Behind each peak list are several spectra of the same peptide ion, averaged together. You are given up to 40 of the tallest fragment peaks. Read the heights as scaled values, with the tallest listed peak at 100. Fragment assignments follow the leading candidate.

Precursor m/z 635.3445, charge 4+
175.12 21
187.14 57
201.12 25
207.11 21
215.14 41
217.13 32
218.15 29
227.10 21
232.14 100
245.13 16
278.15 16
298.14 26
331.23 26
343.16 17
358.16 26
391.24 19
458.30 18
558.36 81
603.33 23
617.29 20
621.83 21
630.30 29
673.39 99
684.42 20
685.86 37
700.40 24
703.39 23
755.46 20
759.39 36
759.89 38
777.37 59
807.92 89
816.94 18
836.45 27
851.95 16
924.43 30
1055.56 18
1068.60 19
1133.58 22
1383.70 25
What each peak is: b(2) (201.12), y(2) (218.15), PEA internal (298.14), y(3) (331.23), DGGL internal (343.16), y(6) (558.36), b(13)^2+ (603.33), y(7) (673.39), b(8) (700.40), b(15)^2+ (703.39), b(17)-NH3^2+ (807.92), y(8) (836.45), b(18)^2+ (851.95), b(12) (1068.60), y(11) (1133.58)
Peptide matches: {"LSGASGKVPSAIHVTPEAYDGGLLAK": "90%"}
Modified residues: none | Monoisotopic mass: 2537.3490 Da | Explained intensity: 42% | Taxon: Escherichia coli | Residues the ladder does not order: L1-S2, G3-V8, P9-I12, V14-T15, P16-A18, G21-L23, A25-K26

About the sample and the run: The sample is from Escherichia coli. Precursors were fragmented using HCD.